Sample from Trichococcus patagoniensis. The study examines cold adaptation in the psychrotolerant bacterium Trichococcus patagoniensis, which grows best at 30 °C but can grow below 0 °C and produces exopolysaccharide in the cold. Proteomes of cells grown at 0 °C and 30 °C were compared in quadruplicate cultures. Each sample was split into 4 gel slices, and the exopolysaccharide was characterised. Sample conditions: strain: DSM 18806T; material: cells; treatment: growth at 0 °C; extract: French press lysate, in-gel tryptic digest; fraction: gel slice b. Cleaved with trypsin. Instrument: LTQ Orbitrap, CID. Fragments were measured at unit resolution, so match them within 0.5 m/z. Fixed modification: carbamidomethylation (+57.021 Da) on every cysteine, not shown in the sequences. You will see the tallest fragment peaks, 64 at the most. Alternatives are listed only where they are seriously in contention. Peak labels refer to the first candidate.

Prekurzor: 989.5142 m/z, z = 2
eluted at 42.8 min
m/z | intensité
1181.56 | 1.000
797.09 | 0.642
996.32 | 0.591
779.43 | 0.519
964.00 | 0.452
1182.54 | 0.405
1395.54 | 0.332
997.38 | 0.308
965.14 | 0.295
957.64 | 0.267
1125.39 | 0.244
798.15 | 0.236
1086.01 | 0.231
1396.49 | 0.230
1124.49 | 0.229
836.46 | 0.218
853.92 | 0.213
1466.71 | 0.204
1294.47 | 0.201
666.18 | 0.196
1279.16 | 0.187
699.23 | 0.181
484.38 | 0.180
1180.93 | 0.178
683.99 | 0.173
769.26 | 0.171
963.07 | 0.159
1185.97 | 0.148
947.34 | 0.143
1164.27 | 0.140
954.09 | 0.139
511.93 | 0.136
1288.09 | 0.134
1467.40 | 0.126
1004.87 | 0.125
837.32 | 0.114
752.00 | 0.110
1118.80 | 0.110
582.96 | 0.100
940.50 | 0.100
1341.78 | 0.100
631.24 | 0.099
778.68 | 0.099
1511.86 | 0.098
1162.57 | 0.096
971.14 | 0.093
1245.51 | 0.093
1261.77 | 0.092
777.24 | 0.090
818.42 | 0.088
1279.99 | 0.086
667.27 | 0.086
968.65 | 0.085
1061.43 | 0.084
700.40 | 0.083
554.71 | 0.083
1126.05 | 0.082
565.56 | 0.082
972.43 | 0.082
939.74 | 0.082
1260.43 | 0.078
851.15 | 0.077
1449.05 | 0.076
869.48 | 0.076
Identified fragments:
mz,ion
666.18,b7-H2O
667.27,b7-H2O iso1
699.23,y5
700.40,y5 iso1
769.26,a8
779.43,b8-H2O
797.09,b8
798.15,b8 iso1
836.46,b9-H2O
837.32,b9-H2O iso1
996.32,y8
997.38,y8 iso1
1061.43,b11-H2O
1124.49,y9
1181.56,y10
1182.54,y10 iso1
1294.47,y11
1395.54,y12
1396.49,y12 iso1
1466.71,y13
1511.86,b15
Proposed peptide: LGDLIATLGQPAETMEYR 0.90
Modified residues: none
Precursor mass error: +13.2 ppm
Intensity explained: 51%
Bonds covered: 8 of 17
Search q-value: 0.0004
From protein: Phosphomannomutase (C8U37_10129, A0A2T5IQT0)
Observed mass: 1977.014 Da